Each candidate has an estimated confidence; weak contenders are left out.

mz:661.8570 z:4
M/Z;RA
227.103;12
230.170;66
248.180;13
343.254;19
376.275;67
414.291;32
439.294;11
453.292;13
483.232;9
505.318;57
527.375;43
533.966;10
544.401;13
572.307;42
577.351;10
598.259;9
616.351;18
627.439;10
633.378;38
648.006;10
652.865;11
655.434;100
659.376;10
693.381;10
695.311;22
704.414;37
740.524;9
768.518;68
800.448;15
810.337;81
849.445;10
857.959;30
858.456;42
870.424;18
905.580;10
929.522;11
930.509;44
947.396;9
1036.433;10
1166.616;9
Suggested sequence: [TMT6plex]-LALQLHPDRNPDDPQ[Deamidated]AQEK[TMT6plex]
Reliability: highly likely, 95%
Modifications: a TMT 6/10/11-plex tag on the N-terminus, deamidation on Q15 and a TMT 6/10/11-plex tag on K19; Error: -1.3 ppm; Explained intensity: 79%; Bond coverage: 12 of 18; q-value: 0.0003; Protein: DnaJ homolog subfamily B member 11 (DNAJB11, Q9UBS4); Organism: Homo sapiens; Observed mass: 2643.399 Da; Order not fixed by the main ion series: P7-D12, P14-Q15
Fragment ions:
227.103,PQ[Deamidated] internal
230.170,cleaved tag
343.254,b(1)
376.275,y(1)
414.291,b(2)
453.292,b(6)²⁺
483.232,PDRN internal
505.318,y(2)
527.375,b(3)
533.966,b(12)³⁺
572.307,b(13)³⁺
616.351,y(3)-NH3
627.439,a(4)
633.378,y(3)
655.434,b(4)
695.311,PDRNPD internal
704.414,y(4)
740.524,a(5)
768.518,b(5)
800.448,b(12)²⁺
849.445,b(13)-NH3²⁺
857.959,b(13)²⁺
858.456,b(13)²⁺ 13C
870.424,y(13)²⁺
905.580,b(6)
930.509,y(6)

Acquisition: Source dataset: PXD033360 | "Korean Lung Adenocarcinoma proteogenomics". This one is from Homo sapiens. The sample: material: lung tissue; clinical group: never-smoker lung adenocarcinoma without EGFR or ALK alteration; extract: tryptic peptides, high-pH reversed-phase fraction, global proteome; fraction: 10. Cleavage enzyme: trypsin. Run on Q Exactive, fragmented with HCD.